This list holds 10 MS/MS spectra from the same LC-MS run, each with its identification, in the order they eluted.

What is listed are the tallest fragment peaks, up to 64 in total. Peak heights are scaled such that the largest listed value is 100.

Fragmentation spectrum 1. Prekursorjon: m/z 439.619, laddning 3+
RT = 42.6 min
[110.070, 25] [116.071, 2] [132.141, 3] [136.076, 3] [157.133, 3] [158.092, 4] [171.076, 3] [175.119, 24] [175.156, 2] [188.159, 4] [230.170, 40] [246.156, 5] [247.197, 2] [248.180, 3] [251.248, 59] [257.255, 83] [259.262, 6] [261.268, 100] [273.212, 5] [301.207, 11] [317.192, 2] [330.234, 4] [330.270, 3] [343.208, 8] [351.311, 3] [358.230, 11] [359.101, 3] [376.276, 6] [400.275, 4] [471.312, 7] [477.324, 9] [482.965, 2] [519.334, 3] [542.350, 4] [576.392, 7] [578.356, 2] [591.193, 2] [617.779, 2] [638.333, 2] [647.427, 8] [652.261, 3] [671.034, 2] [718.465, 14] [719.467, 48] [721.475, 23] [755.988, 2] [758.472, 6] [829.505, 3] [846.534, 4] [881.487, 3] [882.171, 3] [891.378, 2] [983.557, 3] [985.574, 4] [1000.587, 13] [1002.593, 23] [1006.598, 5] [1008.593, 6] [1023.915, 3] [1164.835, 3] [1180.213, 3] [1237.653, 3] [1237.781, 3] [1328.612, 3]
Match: [+229.1629]-QLATK[+229.1629]AAR
Certainty: 0.90
Could also be: n/a
PTMs: a TMT 6/10/11-plex tag on the N-terminus and a TMT 6/10/11-plex tag on K5
Formula: C52[13C]8H107N15[15N]2O15
Theoretical neutral mass: 1315.8342 Da
Residues whose order the peaks leave open: T4-K5
Peak annotations: cleaved tag 230.170, y1 175.119, b1 358.230, b2 471.312, y5-NH3 758.472, y2 246.156, b3 542.350, y1-NH3 158.092, y6 846.534, a1 330.234, y6-NH3 829.505, y3 317.192

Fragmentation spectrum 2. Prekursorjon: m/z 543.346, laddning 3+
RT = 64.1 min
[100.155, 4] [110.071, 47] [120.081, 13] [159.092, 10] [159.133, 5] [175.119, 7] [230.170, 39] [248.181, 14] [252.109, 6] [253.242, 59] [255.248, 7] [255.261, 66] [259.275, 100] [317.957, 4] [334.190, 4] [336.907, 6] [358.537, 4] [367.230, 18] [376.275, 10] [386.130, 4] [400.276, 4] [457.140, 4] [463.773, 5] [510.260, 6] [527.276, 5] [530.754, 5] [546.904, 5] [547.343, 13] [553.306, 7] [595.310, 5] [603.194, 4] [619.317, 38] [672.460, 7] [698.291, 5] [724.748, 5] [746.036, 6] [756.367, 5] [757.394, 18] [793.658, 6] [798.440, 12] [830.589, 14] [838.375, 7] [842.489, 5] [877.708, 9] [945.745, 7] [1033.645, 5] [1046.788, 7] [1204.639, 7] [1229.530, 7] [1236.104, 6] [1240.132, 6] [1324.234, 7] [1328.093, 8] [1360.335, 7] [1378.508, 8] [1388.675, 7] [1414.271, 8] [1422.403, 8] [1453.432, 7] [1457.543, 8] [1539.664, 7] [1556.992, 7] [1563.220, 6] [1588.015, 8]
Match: [+229.1629]-GIFHNPK[+229.1629]K[+229.1629]
Certainty: 0.85
Could also be: n/a
PTMs: a TMT 6/10/11-plex tag on the N-terminus, a TMT 6/10/11-plex tag on K7 and a TMT 6/10/11-plex tag on K8
Formula: C68[13C]12H129N16[15N]3O16
Theoretical neutral mass: 1627.0178 Da
From protein: Arginine kinase (MGAL_10B039074, A0A8B6G3L2)
Residues whose order the peaks leave open: G1-I2, H4-N5, P6-K7
Peak annotations: immonium H 110.071, cleaved tag 230.170, y3 830.589, immonium F 120.081, b3 547.343, b5 798.440, y1 376.275, b2 400.276

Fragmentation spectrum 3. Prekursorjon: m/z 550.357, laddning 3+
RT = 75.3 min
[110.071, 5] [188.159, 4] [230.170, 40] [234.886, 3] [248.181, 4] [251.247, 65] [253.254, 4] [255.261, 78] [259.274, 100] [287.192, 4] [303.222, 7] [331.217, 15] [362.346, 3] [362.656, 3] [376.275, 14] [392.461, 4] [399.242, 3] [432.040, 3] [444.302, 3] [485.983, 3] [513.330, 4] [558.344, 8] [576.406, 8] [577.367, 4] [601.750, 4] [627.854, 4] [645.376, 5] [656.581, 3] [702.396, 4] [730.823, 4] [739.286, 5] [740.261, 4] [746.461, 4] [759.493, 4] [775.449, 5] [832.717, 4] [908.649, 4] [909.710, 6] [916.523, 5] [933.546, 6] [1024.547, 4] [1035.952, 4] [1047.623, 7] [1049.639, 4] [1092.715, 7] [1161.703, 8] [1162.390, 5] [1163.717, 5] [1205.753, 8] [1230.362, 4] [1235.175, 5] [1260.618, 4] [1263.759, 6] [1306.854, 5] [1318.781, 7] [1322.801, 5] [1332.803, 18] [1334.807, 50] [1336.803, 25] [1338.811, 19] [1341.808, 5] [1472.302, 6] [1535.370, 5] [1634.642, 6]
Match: [+229.1629]-TINSGTLK[+229.1629]K[+229.1629]
Certainty: 0.90
Could also be: n/a
PTMs: a TMT 6/10/11-plex tag on the N-terminus, a TMT 6/10/11-plex tag on K8 and a TMT 6/10/11-plex tag on K9
Formula: C65[13C]12H136N15[15N]3O20
Theoretical neutral mass: 1648.0492 Da
Residues whose order the peaks leave open: T6-L7
Peak annotations: cleaved tag 230.170, b1 331.217, y1 376.275, y7 1205.753, b3 558.344, a1 303.222, b7 916.523, b4 645.376, b5 702.396, b2 444.302

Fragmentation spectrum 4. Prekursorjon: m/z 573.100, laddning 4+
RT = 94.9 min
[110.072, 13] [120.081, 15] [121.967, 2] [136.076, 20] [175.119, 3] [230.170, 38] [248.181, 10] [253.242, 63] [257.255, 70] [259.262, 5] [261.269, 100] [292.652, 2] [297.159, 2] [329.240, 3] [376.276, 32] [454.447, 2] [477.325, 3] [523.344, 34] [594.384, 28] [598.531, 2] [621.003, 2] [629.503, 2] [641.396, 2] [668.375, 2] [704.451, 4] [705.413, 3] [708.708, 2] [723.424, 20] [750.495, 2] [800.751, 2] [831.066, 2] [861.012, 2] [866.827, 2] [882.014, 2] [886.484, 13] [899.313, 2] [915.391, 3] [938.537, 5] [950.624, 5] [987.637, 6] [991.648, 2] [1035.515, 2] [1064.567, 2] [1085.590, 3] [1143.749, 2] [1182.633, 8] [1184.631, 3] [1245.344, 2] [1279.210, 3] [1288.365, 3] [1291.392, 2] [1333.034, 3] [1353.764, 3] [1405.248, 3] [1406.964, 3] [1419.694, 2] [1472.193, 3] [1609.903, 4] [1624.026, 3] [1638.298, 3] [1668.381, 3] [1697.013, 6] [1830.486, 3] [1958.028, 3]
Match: [+229.1629]-YK[+229.1629]K[+229.1629]PGAAYEAFK[+229.1629]
Certainty: 0.99
Could also be: n/a
PTMs: a TMT 6/10/11-plex tag on the N-terminus, a TMT 6/10/11-plex tag on K2, a TMT 6/10/11-plex tag on K3 and a TMT 6/10/11-plex tag on K12
Formula: C98[13C]16H177N19[15N]4O25
Theoretical neutral mass: 2288.3704 Da
From protein: Eukaryotic translation initiation factor 2 subunit 1 (MGAL_10B055447, A0A8B6DKW8)
Residues whose order the peaks leave open: Y1-K2, G5-A7
Peak annotations: cleaved tag 230.170, y2 523.344, y1 376.276, y3 594.384, immonium Y 136.076, y4 723.424, immonium F 120.081, y5 886.484, y9 1182.633, y4-H2O 705.413, y8 1085.590, b2 750.495

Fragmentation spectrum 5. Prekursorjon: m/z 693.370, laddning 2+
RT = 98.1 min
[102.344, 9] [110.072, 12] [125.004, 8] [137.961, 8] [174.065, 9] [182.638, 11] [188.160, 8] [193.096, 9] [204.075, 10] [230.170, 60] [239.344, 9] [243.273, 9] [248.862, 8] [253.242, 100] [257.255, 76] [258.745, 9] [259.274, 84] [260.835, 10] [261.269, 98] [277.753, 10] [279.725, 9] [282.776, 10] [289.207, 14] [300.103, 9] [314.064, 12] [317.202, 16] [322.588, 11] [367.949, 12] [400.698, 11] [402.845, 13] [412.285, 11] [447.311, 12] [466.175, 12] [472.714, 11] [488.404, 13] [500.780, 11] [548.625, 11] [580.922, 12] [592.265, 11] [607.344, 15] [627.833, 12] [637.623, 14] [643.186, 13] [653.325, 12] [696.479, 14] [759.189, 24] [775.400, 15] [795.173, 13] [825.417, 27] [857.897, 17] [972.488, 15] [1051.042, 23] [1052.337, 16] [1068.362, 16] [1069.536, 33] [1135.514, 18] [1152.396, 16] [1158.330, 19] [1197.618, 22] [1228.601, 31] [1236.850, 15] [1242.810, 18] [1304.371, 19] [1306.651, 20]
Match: [+229.1629]-SPFMSC[+57.0215]AK[+229.1629]
Certainty: 0.90
Could also be: n/a
PTMs: a TMT 6/10/11-plex tag on the N-terminus, carbamidomethylation on C6 and a TMT 6/10/11-plex tag on K8
Formula: C55[13C]8H102N12[15N]2O16S2
Theoretical neutral mass: 1384.7249 Da
From protein: Zonadhesin (MGAL_10B036615, A0A8B6D481)
Residues whose order the peaks leave open: M4-S5, A7-K8
Peak annotations: cleaved tag 230.170, y7 1069.536, y5 825.417, b1 317.202, y3 607.344, y6 972.488, a1 289.207, y2 447.311

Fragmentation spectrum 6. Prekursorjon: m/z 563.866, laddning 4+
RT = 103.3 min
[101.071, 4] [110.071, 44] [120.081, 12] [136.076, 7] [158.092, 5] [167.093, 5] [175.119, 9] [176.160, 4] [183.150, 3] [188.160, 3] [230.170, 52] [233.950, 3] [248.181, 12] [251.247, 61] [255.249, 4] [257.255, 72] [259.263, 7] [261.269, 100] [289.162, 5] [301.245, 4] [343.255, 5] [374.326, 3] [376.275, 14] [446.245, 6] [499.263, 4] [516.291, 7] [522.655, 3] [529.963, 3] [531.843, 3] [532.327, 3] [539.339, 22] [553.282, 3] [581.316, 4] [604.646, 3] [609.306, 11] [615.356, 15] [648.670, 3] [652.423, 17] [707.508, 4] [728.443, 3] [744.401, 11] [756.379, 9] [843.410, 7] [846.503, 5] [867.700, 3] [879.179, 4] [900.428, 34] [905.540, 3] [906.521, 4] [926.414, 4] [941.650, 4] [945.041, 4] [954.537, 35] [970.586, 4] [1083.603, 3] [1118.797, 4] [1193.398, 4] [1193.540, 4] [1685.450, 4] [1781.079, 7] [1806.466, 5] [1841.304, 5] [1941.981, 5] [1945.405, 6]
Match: [+229.1629]-K[+229.1629]ILQK[+229.1629]PIEVQVGGR
Certainty: 0.90
Could also be: n/a
PTMs: a TMT 6/10/11-plex tag on the N-terminus, a TMT 6/10/11-plex tag on K1 and a TMT 6/10/11-plex tag on K5
Formula: C94[13C]12H185N24[15N]3O25
Theoretical neutral mass: 2251.4349 Da
From protein: Probable ATP-dependent RNA helicase DDX46 (MGAL_10B004034, A0A8B6EF07)
Residues whose order the peaks leave open: K1-Q4, P6-I7, Q10-V11
Peak annotations: cleaved tag 230.170, y9 954.537, y6 615.356, y7 744.401, y1 175.119, y5 516.291, y1-NH3 158.092, y3 289.162, b4 941.650, immonium Q 101.071, y5-NH3 499.263

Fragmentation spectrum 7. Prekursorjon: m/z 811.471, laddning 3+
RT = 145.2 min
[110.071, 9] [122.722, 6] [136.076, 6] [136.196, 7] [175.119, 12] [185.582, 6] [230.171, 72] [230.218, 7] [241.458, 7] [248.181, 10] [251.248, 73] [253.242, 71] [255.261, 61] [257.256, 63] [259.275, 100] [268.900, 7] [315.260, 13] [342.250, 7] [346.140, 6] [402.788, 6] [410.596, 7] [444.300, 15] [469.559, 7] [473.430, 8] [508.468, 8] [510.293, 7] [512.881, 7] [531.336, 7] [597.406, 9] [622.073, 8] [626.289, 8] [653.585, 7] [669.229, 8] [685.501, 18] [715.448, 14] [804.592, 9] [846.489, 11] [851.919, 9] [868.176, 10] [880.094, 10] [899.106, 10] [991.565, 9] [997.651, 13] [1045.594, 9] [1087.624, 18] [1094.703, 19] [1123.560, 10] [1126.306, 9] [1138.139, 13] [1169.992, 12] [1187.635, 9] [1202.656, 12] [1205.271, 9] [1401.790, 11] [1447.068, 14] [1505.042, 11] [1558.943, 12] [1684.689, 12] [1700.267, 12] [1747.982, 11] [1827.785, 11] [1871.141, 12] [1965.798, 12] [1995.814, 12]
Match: [+229.1629]-LTSPTGSK[+229.1629]DLQMVNITLR
Certainty: 0.90
Could also be: n/a
PTMs: a TMT 6/10/11-plex tag on the N-terminus and a TMT 6/10/11-plex tag on K8
Formula: C100[13C]8H188N26[15N]2O32S
Theoretical neutral mass: 2431.3874 Da
From protein: Prohibitin (MGAL_10B003470, A0A8B6BJW5)
Residues whose order the peaks leave open: L1-T2, P4-K8, L10-Q11, V13-L17
Peak annotations: cleaved tag 230.171, y9 1087.624, b2 444.300, y6 715.448, a1 315.260, y10 1202.656, y1 175.119, y7 846.489, b3 531.336

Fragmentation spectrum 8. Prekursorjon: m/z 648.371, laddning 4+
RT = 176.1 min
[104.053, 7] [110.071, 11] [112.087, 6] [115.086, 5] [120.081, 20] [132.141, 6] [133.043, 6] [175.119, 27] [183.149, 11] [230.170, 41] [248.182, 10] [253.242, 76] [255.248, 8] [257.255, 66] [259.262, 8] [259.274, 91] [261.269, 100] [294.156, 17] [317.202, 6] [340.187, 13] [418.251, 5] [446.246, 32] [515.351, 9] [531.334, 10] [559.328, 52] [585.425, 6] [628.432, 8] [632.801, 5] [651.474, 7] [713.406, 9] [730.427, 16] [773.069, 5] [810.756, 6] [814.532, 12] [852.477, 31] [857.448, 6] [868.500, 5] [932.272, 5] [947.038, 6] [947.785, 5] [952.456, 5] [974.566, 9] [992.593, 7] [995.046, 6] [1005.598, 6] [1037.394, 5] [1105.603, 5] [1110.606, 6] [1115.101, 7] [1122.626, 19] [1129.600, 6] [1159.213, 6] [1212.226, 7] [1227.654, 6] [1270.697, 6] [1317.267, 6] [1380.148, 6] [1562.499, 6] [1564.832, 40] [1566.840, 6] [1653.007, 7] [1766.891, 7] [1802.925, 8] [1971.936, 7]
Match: [+229.1629]-SELPGRPLELFMC[+57.0215]SVLK[+229.1629]R
Certainty: 0.90
Could also be: n/a
PTMs: a TMT 6/10/11-plex tag on the N-terminus, carbamidomethylation on C13 and a TMT 6/10/11-plex tag on K17
Formula: C110[13C]8H198N28[15N]2O30S2
Theoretical neutral mass: 2589.4541 Da
Residues whose order the peaks leave open: P4-G5, R6-F11, M12-K17
Peak annotations: b3 559.328, cleaved tag 230.170, b2 446.246, b6-NH3 852.477, y1 175.119, immonium F 120.081, y7 1122.626, int. ELP 340.187, y5-NH3 814.532, a3 531.334, y2-NH3 515.351, y6-NH3 974.566, b5 713.406, y3-NH3 628.432, immonium M 104.053, immonium R-NH3 112.087, b1 317.202, immonium C(cam) 133.043, y7-NH3 1105.603, a2 418.251

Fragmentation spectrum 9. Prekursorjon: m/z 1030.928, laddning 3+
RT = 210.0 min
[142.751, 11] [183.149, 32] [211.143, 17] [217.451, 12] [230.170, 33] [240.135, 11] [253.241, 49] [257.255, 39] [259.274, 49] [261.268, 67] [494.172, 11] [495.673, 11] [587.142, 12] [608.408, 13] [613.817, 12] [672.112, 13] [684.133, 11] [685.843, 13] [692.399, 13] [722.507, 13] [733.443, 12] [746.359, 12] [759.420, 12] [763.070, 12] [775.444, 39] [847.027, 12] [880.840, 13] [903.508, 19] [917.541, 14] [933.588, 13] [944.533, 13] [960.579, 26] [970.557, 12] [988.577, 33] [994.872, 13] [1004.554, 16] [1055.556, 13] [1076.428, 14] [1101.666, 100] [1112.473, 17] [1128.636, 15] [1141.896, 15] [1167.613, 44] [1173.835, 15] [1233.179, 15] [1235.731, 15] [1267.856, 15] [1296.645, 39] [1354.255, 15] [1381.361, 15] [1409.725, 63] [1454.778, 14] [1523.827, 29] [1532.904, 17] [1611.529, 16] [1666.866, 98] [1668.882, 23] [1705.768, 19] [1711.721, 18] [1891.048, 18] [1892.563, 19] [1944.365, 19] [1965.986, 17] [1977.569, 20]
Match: [+229.1629]-K[+229.1629]ENSALPILGSLIEYTQPLYVQR
Certainty: 0.90
Could also be: n/a
PTMs: a TMT 6/10/11-plex tag on the N-terminus and a TMT 6/10/11-plex tag on K1
Formula: C136[13C]8H234N32[15N]2O40
Theoretical neutral mass: 3089.7531 Da
From protein: Sulfhydryl light chain (MGAL_10B017221, A0A8B6HH01)
Residues whose order the peaks leave open: K1-S4, P7-L9, G10-L12, P18-R23
Peak annotations: b6 1101.666, y14 1666.866, y11 1409.725, y9 1167.613, y10 1296.645, y6 775.444, cleaved tag 230.170, b5 988.577, a5 960.579, y7 903.508, y8 1004.554, b4 917.541, b5-H2O 970.557

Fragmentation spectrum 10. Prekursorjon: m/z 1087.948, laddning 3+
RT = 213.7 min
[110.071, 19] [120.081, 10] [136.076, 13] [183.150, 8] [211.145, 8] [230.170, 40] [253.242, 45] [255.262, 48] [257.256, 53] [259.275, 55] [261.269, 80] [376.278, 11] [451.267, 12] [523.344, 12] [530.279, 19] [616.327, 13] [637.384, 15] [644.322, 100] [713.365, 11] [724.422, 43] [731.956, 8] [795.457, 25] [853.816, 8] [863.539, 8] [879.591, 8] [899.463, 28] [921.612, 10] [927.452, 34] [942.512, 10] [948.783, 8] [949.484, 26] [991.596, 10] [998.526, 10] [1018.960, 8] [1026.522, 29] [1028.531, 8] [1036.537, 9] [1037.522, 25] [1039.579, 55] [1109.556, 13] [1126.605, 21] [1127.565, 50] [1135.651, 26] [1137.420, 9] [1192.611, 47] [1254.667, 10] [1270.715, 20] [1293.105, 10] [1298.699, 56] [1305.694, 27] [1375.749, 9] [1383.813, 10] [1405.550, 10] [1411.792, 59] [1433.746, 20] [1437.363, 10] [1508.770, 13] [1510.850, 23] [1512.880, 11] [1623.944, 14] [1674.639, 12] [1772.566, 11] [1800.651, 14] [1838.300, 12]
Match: [+229.1629]-K[+229.1629]AEGFSGYLVIINLGDSPFASNFK[+229.1629]
Certainty: 0.98
Could also be: n/a
PTMs: a TMT 6/10/11-plex tag on the N-terminus, a TMT 6/10/11-plex tag on K1 and a TMT 6/10/11-plex tag on K24
Formula: C144[13C]12H240N31[15N]3O41
Theoretical neutral mass: 3260.8054 Da
From protein: Solute carrier family 3 (Neutral and basic amino acid transporter), member 1 (MGAL_10B091771, A0A8B6HKA7)
Residues whose order the peaks leave open: K1-F5, S6-G7, I12-D16
Peak annotations: b9 1411.792, b8 1298.699, y7 1039.579, y4 724.422, cleaved tag 230.170, b7 1135.651, y5 795.457, b10 1510.850, y8 1126.605, a8 1270.715, y3 637.384, b11 1623.944, immonium Y 136.076, y12-NH3 1508.770, y2 523.344, y1 376.278, immonium F 120.081, y6 942.512, b5 991.596
Probably mixed in: [+229.1629]-GENNPWVTPIAEQYQLGVSHVFDYIR, charge 3, m/z 1087.89; its peaks: y3 451.267, b3 530.279, b4 644.322, y5 713.365, b6 927.452, y7 949.484, b7 1026.522, b8 1127.565, y10 1192.611, y11 1305.694, y12 1433.746

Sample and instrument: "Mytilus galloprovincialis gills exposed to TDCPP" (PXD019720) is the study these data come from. The sample was sourced from Mytilus galloprovincialis. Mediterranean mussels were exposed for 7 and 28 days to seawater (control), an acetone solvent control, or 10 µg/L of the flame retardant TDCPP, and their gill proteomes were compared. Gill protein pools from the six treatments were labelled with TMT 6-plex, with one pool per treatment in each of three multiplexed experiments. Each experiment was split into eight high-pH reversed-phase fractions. Protease used: trypsin. What were the spectra measured on? LTQ Orbitrap Elite.